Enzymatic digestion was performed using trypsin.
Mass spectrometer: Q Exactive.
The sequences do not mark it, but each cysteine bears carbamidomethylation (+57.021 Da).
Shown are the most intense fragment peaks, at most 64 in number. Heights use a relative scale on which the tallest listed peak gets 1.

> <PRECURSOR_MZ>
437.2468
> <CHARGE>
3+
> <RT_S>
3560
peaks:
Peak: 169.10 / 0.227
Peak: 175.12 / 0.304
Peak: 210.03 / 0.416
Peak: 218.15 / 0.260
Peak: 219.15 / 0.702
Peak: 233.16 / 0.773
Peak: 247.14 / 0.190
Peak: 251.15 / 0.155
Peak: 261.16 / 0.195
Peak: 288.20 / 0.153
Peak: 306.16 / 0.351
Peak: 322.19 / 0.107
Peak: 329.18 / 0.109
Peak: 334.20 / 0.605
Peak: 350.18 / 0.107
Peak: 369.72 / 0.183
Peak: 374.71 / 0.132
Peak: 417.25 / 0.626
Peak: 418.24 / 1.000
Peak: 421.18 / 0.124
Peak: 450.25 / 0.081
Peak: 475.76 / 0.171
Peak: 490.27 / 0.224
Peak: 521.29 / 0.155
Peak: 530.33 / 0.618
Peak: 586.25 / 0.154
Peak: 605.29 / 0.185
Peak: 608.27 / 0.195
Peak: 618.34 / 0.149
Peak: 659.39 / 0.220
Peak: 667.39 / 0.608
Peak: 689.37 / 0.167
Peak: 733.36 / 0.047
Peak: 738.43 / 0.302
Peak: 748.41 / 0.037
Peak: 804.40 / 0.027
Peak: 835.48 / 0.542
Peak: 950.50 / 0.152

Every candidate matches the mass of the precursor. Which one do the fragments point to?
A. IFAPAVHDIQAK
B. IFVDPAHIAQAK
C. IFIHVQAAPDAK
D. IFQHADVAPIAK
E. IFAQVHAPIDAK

Answer: B

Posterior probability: 0.99
Marked peaks: int. PA (169.10), y2 (218.15), int. FV-CO (219.15), a2 (233.16), int. FV (247.14), int. HI (251.15), b2 (261.16), int. PAH (306.16), int. AHI (322.19), y3-NH3 (329.18), y6^2 (334.20), y7^2 (369.72), y4 (417.25), y8^2 (418.24), int. DPAH (421.18), int. HIAQ (450.25), y9^2 (475.76), int. PAHIA (490.27), y5 (530.33), int. PAHIAQ (618.34), y6 (667.39), y7 (738.43), y8 (835.48), y9 (950.50)